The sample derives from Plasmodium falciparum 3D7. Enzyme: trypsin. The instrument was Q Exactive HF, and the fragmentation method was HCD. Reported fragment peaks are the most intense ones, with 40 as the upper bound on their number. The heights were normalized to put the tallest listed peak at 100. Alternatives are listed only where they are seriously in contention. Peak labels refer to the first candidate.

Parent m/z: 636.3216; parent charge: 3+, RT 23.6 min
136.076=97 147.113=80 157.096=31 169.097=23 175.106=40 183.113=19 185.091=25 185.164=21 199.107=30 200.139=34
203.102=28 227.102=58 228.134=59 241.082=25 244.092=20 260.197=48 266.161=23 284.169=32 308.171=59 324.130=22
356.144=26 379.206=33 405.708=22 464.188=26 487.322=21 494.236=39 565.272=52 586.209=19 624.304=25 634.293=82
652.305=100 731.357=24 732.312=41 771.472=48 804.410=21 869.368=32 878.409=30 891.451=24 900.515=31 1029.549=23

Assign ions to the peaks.
y1 +K 147.113, y2 +L 260.197, y4 +NI 487.322, y7 +GNL 771.472, y8 +E 900.515, y9 +E 1029.549, b3 +AVH 308.171, b4 +A 379.206, b5 +D 494.236, b6 +A 565.272, b7 +S 652.305, b7-H2O 634.293, int SP-CO 157.096, int SP 185.091, int PE-CO 199.107, int NL-CO 200.139, int PE 227.102, int NL 228.134, int HAD 324.130, int PEE 356.144

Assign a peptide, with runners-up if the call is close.
AVHADASPEEEGNLNILK [0.99]

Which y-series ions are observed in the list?
y1, y2, y4, y7, y8 and y9.

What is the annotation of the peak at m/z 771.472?
Peak at m/z 771.472, assigned y7: the last 7 residues (GNLNILK), charge 1+.

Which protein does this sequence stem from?
THO complex subunit 2, putative (PF3D7_1249800, Q8I4T6), residues 2328 to 2345.

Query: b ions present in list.
b3, b4, b5, b6 and b7.